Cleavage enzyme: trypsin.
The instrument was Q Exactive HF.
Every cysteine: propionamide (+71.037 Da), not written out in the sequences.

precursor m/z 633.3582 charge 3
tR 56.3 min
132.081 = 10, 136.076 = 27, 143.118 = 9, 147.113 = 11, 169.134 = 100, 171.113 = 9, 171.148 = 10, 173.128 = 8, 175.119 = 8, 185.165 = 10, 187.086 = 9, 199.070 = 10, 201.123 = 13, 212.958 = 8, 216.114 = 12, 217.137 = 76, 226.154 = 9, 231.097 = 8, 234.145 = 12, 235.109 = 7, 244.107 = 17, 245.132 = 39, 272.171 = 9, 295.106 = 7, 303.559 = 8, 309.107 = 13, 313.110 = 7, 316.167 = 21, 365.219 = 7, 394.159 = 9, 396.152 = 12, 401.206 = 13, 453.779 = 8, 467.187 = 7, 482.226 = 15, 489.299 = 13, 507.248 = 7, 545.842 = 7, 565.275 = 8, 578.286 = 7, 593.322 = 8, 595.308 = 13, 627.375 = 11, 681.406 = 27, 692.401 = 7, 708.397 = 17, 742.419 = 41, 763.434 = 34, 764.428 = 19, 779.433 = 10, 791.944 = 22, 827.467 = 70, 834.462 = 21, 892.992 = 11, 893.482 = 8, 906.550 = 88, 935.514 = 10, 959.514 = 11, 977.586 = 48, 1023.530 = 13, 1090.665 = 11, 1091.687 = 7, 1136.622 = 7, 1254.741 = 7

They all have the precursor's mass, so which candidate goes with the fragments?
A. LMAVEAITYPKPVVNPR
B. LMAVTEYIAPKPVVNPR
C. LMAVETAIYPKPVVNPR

Option: B; peptide: LMAVTEYIAPKPVVNPR.

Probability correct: 0.99
Assignments: 136.076: imm(Y), 143.118: AV-28 internal, 171.113: AV internal, 173.128: VT-28 internal, 175.119: y1, 201.123: VT internal, 217.137: a2, 226.154: PK internal, 231.097: TE internal, 245.132: b2, 272.171: y2, 316.167: b3, 394.159: TEY internal, 401.206: AVTE internal, 453.779: y8^2, 489.299: y9^2, 507.248: TEYI internal, 545.842: y10^2, 627.375: y11^2, 681.406: y6, 742.419: y13^2, 791.944: y14^2, 827.467: y15^2, 892.992: y16^2, 906.550: y8, 977.586: y9, 1090.665: y10